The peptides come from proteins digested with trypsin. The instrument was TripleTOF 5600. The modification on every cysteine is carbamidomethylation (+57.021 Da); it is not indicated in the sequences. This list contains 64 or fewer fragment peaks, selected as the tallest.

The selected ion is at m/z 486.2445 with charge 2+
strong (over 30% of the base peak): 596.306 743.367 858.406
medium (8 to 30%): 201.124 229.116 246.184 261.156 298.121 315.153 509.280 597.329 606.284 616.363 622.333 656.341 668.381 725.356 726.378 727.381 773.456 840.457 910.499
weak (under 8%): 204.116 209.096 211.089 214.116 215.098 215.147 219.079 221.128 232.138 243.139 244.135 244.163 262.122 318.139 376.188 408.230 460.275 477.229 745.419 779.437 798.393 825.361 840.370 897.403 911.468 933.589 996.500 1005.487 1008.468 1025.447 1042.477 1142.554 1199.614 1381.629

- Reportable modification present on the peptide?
  No, there is none to report.

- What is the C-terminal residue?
  Lysine, written K.

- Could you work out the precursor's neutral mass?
  Take the m/z, subtract 1.00728, multiply what remains by 2, and you get 970.474 Da.

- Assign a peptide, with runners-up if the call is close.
  LDFSTFNK
Probability correct: 0.99

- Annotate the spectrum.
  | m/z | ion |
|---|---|
| 201.12 | a(2) |
| 229.12 | b(2) |
| 261.16 | y(2) |
| 262.12 | internal FN |
| 376.19 | b(3) |
| 408.23 | y(3) |
| 509.28 | y(4) |
| 596.31 | y(5) |
| 725.36 | y(6)-H2O |
| 743.37 | y(6) |
| 858.41 | y(7) |

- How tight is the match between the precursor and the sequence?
  The theoretical m/z is 486.2453, which gives an error of -1.6 ppm.

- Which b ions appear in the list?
  b2 and b3.